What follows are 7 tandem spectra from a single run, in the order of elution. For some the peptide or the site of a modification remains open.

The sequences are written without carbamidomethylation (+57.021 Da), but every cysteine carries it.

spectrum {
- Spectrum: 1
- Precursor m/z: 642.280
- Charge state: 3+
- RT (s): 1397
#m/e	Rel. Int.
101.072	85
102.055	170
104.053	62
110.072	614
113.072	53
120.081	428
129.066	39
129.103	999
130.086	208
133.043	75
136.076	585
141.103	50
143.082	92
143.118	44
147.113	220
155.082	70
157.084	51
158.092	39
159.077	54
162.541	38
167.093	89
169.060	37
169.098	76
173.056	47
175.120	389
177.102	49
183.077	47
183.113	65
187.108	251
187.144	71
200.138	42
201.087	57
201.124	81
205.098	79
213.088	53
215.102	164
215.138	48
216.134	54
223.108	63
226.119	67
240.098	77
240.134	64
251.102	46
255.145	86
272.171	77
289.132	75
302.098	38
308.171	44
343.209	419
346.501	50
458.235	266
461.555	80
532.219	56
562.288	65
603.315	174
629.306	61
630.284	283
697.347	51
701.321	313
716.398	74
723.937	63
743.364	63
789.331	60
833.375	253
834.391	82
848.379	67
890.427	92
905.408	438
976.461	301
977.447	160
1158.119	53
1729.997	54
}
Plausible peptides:
1. VDNGSGMCKAGFAGDDAPR (prob. 99%)
Explained intensity: 34% | Bond coverage: 8 of 18 | Observed mass: 1923.818 Da | Order not shown by the fragments: V1-D2, N3-A10, G11-F12, G14-D15
Assigned peaks:
104.053: imm(M)
120.081: imm(F)
133.043: imm(C(cam))
158.092: y1-NH3
175.120: y1
187.108: a2
215.102: b2
255.145: y2-NH3
272.171: y2
302.098: int(DDA)
343.209: y3
458.235: y4
630.284: y6
701.321: y7
905.408: y9

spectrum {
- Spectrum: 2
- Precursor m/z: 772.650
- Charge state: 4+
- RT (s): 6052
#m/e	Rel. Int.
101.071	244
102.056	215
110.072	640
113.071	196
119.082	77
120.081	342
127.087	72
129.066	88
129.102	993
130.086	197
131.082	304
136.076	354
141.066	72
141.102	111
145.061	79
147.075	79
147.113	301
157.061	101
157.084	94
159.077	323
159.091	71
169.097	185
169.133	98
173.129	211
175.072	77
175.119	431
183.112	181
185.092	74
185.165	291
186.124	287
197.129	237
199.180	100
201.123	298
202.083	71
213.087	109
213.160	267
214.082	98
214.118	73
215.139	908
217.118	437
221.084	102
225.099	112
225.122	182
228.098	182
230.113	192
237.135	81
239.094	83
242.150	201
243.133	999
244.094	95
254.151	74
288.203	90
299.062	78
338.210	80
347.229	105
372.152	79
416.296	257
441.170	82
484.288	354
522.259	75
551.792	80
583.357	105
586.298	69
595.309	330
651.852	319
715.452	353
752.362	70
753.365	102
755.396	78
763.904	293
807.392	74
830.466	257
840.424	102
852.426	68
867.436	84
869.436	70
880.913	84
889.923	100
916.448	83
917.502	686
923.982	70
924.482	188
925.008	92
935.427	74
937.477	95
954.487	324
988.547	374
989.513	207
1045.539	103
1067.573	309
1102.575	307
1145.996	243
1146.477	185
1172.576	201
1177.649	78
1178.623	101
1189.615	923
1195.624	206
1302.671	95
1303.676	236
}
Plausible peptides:
1. NTFYSNKEIFLWELISNASDALDKIR (prob. 90%)
Explained intensity: 29% | Bond coverage: 10 of 25 | Observed mass: 3086.571 Da | Order not shown by the fragments: N1-L14, A21-D23
Assigned peaks:
102.056: imm(E)
120.081: imm(F)
136.076: imm(Y)
159.091: imm(W)
175.119: y1
288.203: y2
416.296: y3
551.792: y10^2
586.298: y11-H2O^2
595.309: y11^2
651.852: y12^2
715.452: y6
763.904: y14-H2O^2
830.466: y7
917.502: y8
988.547: y9
1102.575: y10
1172.576: y11-NH3
1189.615: y11

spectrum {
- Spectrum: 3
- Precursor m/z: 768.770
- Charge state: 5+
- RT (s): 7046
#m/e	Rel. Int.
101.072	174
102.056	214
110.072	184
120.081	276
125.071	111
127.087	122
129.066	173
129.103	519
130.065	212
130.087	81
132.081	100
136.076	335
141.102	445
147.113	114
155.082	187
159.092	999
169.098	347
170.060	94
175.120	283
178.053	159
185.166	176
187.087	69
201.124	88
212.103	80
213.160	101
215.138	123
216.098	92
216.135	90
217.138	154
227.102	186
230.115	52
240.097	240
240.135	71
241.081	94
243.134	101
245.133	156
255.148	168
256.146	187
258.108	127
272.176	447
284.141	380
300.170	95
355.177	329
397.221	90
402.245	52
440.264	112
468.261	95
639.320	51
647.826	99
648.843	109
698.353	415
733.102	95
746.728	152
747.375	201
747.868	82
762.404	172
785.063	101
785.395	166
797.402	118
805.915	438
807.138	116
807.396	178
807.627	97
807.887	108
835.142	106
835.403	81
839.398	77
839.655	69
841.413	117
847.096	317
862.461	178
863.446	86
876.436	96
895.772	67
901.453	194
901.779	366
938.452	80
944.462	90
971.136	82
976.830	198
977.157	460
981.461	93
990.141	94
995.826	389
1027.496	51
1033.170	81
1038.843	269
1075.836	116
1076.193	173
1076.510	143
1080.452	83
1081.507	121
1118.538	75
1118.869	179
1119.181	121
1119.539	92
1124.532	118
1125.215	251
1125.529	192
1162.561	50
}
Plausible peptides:
1. APWIEQ(+0.98)EGPEYWDRETQISKTNTQTYRENLR (prob. 45%)
2. APWIEQEGPEYWDRETQ(+0.98)ISKTNTQTYRENLR (prob. 35%)
3. APWIEQEGPEYWDRETQISKTNTQTYRENLR at M+1 (prob. 15%)
Observed mass: 3838.814 Da
Assigned peaks (best match):
101.072: imm(Q)
102.056: imm(E)
136.076: imm(Y)
141.102: a2
159.092: imm(W)
169.098: b2
175.120: y1
355.177: b3
402.245: y3
440.264: a4
468.261: b4
639.320: y10-NH3^2
647.826: y10^2
698.353: y11^2
746.728: y18^3
762.404: y12^2
785.063: y19^3
785.395: y19^3+i
797.402: y13-NH3^2
805.915: y13^2
847.096: y20^3
862.461: y14^2
901.453: y21^3
944.462: y22^3
976.830: y23^3
977.157: y23^3+i
995.826: y24^3
1038.843: y25^3
1162.561: y28^3

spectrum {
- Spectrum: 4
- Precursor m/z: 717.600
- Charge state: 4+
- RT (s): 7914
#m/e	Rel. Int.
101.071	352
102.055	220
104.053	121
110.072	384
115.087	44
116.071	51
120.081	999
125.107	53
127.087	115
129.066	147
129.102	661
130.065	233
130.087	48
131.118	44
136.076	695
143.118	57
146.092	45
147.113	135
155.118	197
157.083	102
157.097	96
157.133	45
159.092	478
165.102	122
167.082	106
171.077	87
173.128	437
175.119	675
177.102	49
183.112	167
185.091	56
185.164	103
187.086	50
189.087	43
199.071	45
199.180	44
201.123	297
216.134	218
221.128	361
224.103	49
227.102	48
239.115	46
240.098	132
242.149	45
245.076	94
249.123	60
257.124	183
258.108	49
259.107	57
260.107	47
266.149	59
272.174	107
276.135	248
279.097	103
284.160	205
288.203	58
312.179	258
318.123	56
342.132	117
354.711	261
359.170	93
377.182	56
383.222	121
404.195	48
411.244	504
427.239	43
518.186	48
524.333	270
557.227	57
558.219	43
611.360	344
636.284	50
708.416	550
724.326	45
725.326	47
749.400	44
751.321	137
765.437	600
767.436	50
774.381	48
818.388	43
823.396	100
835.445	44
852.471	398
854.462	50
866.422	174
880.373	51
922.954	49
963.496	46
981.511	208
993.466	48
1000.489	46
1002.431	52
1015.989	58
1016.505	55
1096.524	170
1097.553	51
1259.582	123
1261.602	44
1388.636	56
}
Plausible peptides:
1. LSTFQQMWISKQEYDESGPSIVHR at M+1 (prob. 85%)
Explained intensity: 73% | Bond coverage: 16 of 23 | Observed mass: 2866.371 Da (M+1 peak) | Order not shown by the fragments: L1-S2, T3-M7, S10-Q12
Assigned peaks:
101.071: imm(Q)
102.055: imm(E)
104.053: imm(M)
110.072: imm(H)
120.081: imm(F)
136.076: imm(Y)
157.097: int(PS-CO)
159.092: imm(W)
167.082: int(PS-H2O)
171.077: int(ST-H2O)
173.128: a2
175.119: y1
183.112: b2-H2O
185.091: int(PS)
189.087: int(ST)
201.123: b2
216.134: int(SK)
221.128: int(TF-CO)
240.098: int(QE-H2O)
245.076: int(DE)
249.123: int(TF)
257.124: int(QQ)
258.108: int(QE)
260.107: int(QM)
276.135: int(FQ)
279.097: int(YD)
284.160: b3-H2O
312.179: y2
354.711: y6^2
359.170: int(TFQ-H2O)
377.182: int(TFQ)
383.222: y7^2
404.195: int(FQQ)
411.244: y3
524.333: y4
611.360: y5
708.416: y6
765.437: y7
818.388: b7-H2O
835.445: y8-NH3
852.471: y8
866.422: y15^2
922.954: y16^2
963.496: y9-H2O
981.511: y9
1015.989: y17^2
1096.524: y10
1259.582: y11
1388.636: y12

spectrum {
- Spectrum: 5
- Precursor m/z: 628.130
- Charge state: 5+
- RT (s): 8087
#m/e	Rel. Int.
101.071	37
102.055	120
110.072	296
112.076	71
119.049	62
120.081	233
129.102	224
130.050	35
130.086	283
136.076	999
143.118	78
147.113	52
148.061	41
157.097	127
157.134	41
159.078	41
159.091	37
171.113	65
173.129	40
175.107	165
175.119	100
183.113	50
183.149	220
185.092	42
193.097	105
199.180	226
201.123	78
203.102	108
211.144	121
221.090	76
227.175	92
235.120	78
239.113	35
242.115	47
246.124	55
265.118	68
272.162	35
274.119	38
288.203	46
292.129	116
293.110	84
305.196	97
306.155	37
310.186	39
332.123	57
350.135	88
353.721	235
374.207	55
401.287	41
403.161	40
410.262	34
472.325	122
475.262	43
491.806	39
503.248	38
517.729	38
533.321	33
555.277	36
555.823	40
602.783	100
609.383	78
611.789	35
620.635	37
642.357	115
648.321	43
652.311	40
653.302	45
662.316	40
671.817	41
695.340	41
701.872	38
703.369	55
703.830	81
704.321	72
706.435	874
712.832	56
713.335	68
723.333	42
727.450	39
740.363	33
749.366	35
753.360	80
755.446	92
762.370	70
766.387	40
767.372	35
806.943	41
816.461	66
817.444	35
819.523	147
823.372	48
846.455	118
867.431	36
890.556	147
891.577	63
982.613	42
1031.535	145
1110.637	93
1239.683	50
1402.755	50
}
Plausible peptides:
1. (+42.01)-TGIVMDSGDGVTHIVPIYEGYALPHAILR (prob. 90%)
Explained intensity: 45% | Bond coverage: 13 of 28 | Observed mass: 3135.614 Da | Order not shown by the fragments: T1-I14, P16-I17, G20-Y21
Assigned peaks:
102.055: imm(E)
110.072: imm(H)
136.076: imm(Y)
175.119: y1
288.203: y2
292.129: int(GYA)
305.196: y5^2
306.155: int(PHA)
332.123: int(YEG-H2O)
350.135: int(YEG)
353.721: y6^2
374.207: int(PIY)
401.287: y3
410.262: y7^2
472.325: y4
503.248: int(PIYE)
555.823: y10^2
609.383: y5
701.872: y12^2
704.321: b14-H2O^2
706.435: y6
713.335: b14^2
723.333: int(PIYEGY)
806.943: y14^2
819.523: y7
890.556: y8
1110.637: y10
1239.683: y11
1402.755: y12

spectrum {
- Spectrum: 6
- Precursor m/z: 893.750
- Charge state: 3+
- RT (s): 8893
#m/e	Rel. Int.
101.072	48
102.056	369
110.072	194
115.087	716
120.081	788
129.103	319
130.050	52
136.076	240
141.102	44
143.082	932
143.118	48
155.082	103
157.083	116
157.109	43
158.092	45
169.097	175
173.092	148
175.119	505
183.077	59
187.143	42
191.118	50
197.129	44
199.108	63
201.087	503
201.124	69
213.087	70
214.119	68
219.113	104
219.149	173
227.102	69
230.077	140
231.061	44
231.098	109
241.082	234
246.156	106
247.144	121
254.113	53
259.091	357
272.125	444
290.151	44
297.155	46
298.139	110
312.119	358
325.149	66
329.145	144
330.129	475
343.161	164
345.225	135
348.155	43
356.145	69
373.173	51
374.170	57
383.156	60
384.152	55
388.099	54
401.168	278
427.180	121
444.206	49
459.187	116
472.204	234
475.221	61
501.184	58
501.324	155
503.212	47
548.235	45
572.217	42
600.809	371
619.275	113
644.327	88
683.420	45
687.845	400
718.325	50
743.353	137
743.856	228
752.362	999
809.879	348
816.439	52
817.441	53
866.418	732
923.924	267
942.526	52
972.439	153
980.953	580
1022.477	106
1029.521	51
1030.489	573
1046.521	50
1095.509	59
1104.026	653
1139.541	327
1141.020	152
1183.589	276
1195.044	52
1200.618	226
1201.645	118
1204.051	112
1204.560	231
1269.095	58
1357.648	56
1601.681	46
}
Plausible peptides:
1. AAEEAFVNDIDESSPGTEWERVAR at M+1 (prob. 90%)
Explained intensity: 83% | Bond coverage: 18 of 23 | Observed mass: 2678.228 Da (M+1 peak) | Order not shown by the fragments: P15-E18, W19-E20
Assigned peaks:
102.056: imm(E)
115.087: a2
120.081: imm(F)
143.082: b2
155.082: int(PG)
157.109: y1-H2O
158.092: y1-NH3
173.092: int(AE-CO)
175.119: y1
183.077: int(AE-H2O)
191.118: int(AF-CO)
201.087: int(AE)
213.087: int(TE-H2O)
214.119: int(VN)
219.113: int(AF)
219.149: int(FV-CO)
230.077: int(ND)
231.098: int(TE)
241.082: int(EE-H2O)
246.156: y2
247.144: int(FV)
254.113: b3-H2O
259.091: int(EE)
272.125: b3
312.119: int(AEE-H2O)
329.145: int(VND)
330.129: int(AEE)
343.161: int(NDI)
345.225: y3
348.155: int(EAF)
373.173: a4
383.156: b4-H2O
401.168: b4
444.206: a5
472.204: b5
501.324: y4
600.809: y10^2
619.275: b6
644.327: y11^2
687.845: y12^2
743.353: y13-H2O^2
743.856: y13-NH3^2
752.362: y13^2
809.879: y14^2
816.439: y6
817.441: y6+i
866.418: y15^2
923.924: y16^2
972.439: y17-NH3^2
980.953: y17^2
1029.521: y8-NH3
1030.489: y18^2
1095.509: y19-NH3^2
1104.026: y19^2
1139.541: y20^2
1183.589: y10-NH3
1195.044: y21-H2O^2
1200.618: y10
1204.051: y21^2
1204.560: y21^2+i
1357.648: y12-NH3

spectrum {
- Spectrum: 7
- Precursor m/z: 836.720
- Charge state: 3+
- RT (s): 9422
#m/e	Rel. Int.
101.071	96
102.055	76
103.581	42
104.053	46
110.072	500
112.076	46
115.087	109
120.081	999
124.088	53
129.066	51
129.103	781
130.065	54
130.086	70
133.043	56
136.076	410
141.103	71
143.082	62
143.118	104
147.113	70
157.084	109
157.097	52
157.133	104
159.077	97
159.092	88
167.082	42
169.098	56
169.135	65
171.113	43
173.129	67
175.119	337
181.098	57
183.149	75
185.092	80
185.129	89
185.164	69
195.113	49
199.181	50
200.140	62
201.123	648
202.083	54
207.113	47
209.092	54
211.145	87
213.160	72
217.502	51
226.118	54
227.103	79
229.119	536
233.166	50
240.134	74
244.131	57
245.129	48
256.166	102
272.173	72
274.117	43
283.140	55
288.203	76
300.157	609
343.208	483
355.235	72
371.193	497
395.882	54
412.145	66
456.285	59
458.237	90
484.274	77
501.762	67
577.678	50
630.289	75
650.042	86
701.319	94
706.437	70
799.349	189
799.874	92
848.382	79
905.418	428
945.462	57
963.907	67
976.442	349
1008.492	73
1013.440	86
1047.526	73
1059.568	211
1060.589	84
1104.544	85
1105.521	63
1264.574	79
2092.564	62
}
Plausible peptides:
1. DIAALVVDN(+0.98)GSGMCKAGFAGDDAPR (prob. 98%)
Explained intensity: 56% | Bond coverage: 15 of 24 | Observed mass: 2507.138 Da | Order not shown by the fragments: D1-I2, V6-M13, G20-D21
Assigned peaks:
101.071: int(AG-CO)
104.053: imm(M)
115.087: int(AA-CO)
120.081: imm(F)
129.066: int(AG)
133.043: imm(C(cam))
141.103: int(AP-CO)
143.082: int(AA)
157.133: int(IA-CO)
169.098: int(AP)
175.119: y1
185.129: int(IA)
185.164: int(LV-CO)
200.140: int(KA)
201.123: a2
202.083: int(GSG)
213.160: int(LV)
229.119: b2
256.166: int(IAA)
272.173: y2
300.157: b3
343.208: y3
355.235: int(AALV)
371.193: b4
456.285: a5
458.237: y4
484.274: b5
630.289: y6
701.319: y7
848.382: y8
905.418: y9
976.442: y10
1104.544: y11
1264.574: y12

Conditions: The sample originates from Homo sapiens. Sample details: material: peripheral blood mononuclear cells; treatment: untreated control; extract: cytoplasmic proteins; method: LC-MS/MS, Q Exactive. The fragments were produced by HCD.